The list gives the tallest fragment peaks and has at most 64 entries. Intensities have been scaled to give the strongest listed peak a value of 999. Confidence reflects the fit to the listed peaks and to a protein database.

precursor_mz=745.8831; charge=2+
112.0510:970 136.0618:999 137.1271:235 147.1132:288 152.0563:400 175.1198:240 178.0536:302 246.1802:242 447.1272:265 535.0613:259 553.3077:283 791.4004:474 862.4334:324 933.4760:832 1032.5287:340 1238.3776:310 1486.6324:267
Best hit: TGTAQVAAPNGGGYVK (90%)
PTMs: none | Calculated mass: 1489.7525 Da | Bonds covered: 6 of 15 | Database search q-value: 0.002 | Precursor neutral mass: 1489.752 Da
Explained peaks: 933.48 y10, 791.40 y8, 1032.53 y11, 862.43 y9, 147.11 y1, 246.18 y2

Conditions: The sample under study is from Staphylococcus aureus. Conditions of this sample: material: cytoplasmic proteins; method: label-free nanoLC-MS/MS. Peptides were produced with trypsin as the protease.